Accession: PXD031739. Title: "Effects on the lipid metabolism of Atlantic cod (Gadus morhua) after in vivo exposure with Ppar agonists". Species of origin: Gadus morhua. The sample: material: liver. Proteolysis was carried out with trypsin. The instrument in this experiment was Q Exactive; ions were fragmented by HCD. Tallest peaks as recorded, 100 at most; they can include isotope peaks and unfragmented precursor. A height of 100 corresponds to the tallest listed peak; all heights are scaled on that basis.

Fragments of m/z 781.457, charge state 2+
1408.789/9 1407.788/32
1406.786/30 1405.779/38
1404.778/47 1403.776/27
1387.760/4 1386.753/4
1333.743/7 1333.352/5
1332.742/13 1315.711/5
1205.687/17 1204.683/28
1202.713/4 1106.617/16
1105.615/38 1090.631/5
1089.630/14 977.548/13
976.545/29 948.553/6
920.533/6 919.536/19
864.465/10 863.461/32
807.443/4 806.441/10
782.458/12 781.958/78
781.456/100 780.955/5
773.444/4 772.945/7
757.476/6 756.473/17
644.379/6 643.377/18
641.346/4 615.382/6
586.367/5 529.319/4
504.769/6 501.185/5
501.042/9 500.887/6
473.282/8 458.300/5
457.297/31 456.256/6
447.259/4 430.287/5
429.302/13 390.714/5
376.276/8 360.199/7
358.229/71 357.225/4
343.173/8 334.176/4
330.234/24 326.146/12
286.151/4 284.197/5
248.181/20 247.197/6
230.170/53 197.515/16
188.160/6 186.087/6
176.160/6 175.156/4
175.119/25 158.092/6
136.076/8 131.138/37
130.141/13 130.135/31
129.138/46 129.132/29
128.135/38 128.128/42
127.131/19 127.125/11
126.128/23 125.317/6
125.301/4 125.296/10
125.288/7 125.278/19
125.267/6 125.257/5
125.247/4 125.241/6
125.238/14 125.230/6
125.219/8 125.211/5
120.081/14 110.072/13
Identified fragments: 781.456 is precursor++, 781.958 is precursor++ M+1, 358.229 is b1, 230.170 is intact tag, 129.138 is reporter, 128.128 is reporter, 1105.615 is y9, 128.135 is reporter, 131.138 is reporter, 863.461 is b5, 130.135 is reporter, 457.297 is b2, 976.545 is b6, 129.132 is reporter, 1204.683 is y10, 175.119 is y1, 330.234 is a1, 126.128 is reporter, 127.131 is reporter, 919.536 is y8, 643.377 is b3, 756.473 is y7, 1205.687 is y10 M+1, 1106.617 is y9 M+1, 1089.630 is b7, 429.302 is a2, 977.548 is b6 M+1, 130.141 is reporter, 782.458 is precursor++ M+2, 127.125 is reporter, 806.441 is b4, 864.465 is b5 M+1, 136.076 is imm(Y), 473.282 is y4, 343.173 is y3-NH3, 772.945 is precursor-NH3++, 360.199 is y3, 644.379 is b3 M+1, 456.256 is y4-NH3, 757.476 is y7 M+1, 948.553 is a6, 186.087 is int GQ, 158.092 is y1-NH3, 615.382 is a3, 920.533 is y8 M+1, 1090.631 is b7 M+1, 586.367 is y5, 458.300 is b2 M+1, 284.197 is int GLL, 334.176 is int YGL, 807.443 is b4 M+1, 1202.713 is b8, 286.151 is y2-NH3, 447.259 is int YGLL, 773.444 is precursor-NH3++ M+1
Candidate peptides:
1. [+229.1629]-QVWYGLLLGQR, 0.99
Molecular formula: C71[13C]4H117N18[15N]O17
Calculated mass: 1560.8979 Da
Share of listed intensity explained: 70%
Bond coverage: 9 of 10
Neutral mass: 1560.899 Da